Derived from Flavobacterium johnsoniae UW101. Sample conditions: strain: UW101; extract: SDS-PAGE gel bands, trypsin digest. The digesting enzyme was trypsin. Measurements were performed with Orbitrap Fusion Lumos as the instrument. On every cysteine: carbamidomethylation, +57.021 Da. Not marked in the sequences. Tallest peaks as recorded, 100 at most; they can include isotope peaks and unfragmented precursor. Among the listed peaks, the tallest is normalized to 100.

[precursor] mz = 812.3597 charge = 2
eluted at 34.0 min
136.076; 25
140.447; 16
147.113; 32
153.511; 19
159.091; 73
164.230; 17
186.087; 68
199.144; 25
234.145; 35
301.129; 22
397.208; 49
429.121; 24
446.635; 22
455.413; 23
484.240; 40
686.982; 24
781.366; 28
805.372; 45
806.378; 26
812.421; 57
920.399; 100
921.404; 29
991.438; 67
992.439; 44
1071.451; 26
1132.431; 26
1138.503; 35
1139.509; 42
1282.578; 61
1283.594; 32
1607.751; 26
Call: GQWNFAN[Deamidated]GTYSYSK 0.99
Molecular formula: C74H98N18O24 | Calculated mass: 1622.7001 Da | Share of listed intensity explained: 63% | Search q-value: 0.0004 | Protein match: PKD domain containing protein (Fjoh_4750, A5FAL4) | Position in protein: 479-492 | Protein's organism: Flavobacterium johnsoniae | Stretches of unproven order: G1-Q2, W3-N4, G8-Y10
Fragment ions:
| m/z | ion |
|---|---|
| 147.113 | y1 |
| 234.145 | y2 |
| 397.208 | y3 |
| 484.240 | y4 |
| 805.372 | y7 |
| 920.399 | y8 |
| 991.438 | y9 |
| 1138.503 | y10 |
| 186.087 | b2 |
| 301.129 | WN internal |
| 136.076 | Y immonium |
| 159.091 | W immonium |
| 806.378 | y7 isotope |
| 921.404 | y8 isotope |
| 992.439 | y9 isotope |
| 1139.509 | y10 isotope |